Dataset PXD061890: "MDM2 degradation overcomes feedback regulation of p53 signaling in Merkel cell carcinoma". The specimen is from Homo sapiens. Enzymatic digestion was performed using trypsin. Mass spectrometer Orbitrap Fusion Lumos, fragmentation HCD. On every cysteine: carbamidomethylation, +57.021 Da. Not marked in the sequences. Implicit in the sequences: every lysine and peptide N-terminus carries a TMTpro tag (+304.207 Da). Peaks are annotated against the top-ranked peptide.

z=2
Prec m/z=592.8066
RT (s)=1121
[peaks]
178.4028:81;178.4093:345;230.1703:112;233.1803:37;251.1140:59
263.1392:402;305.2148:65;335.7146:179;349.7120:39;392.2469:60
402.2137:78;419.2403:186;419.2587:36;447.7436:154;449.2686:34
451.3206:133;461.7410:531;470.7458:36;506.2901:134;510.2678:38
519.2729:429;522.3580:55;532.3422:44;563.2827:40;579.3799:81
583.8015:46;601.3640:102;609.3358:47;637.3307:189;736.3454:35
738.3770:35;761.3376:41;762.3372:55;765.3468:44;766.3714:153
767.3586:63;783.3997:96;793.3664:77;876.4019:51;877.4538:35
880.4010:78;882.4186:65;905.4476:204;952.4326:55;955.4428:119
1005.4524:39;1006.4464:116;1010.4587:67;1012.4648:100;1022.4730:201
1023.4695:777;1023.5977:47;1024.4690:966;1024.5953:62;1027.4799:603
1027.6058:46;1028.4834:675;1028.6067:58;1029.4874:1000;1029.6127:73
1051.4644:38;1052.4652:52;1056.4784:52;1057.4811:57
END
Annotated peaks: y2+ (263.1392), y3+ (419.2403), y6+ (736.3454), y7+ (793.3664), b1+ (392.2469), b2+ (449.2686), b3+ (506.2901), b4+ (637.3307), b5+ (766.3714), b6++ (461.7410), b7++ (510.2678), y3-NH3+ (402.2137), b6-NH3+ (905.4476), a4+ (609.3358), a5+ (738.3770), precursor-H2O++ (583.8015), tag ion (305.2148)
Interpretation: SGGMERPF (0.99)
Mods: only the fixed ones
Calculated mass: 1183.5980 Da
Mass error: +0.5 ppm
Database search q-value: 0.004
Species: Homo sapiens
Cleavage: one end was not made by the enzyme